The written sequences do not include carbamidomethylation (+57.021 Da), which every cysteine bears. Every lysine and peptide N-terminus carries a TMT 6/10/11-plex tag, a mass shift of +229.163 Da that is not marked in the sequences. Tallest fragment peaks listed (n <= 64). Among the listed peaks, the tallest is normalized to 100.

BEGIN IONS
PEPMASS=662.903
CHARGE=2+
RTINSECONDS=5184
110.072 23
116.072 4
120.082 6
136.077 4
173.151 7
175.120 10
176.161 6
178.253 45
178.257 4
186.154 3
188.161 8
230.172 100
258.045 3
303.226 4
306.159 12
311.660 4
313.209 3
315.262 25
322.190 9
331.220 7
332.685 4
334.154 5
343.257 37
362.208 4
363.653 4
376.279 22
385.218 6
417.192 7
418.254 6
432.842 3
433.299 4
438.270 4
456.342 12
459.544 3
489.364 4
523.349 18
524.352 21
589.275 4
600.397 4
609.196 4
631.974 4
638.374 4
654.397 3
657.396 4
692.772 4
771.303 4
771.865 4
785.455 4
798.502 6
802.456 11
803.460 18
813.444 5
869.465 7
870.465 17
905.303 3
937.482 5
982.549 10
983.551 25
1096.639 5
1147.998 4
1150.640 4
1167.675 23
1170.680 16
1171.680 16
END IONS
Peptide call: IIGSSDFK
Confidence: 0.99
Next best: n/a
Mods: only the fixed ones | Formula: C55[13C]8H103N11[15N]2O17 | Share of listed intensity explained: 38% | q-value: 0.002
Assigned peaks:
* 120.082 = immonium F
* 230.172 = tag ion
* 315.262 = a1+
* 343.257 = b1+
* 376.279 = y1+
* 456.342 = b2+
* 523.349 = y2+
* 600.397 = b4+
* 638.374 = y3+
* 802.456 = b6+
* 869.465 = y6+
* 982.549 = y7+

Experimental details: Sample: Desulfitobacterium hafniense DCB-2. Conditions of this sample: strain: DCB-2; material: cells; extract: OFF-Gel peptide fraction; fraction: 04. Peptides were produced with trypsin as the protease. The fragmentation method was HCD, and the measurements were made on Orbitrap Fusion Lumos.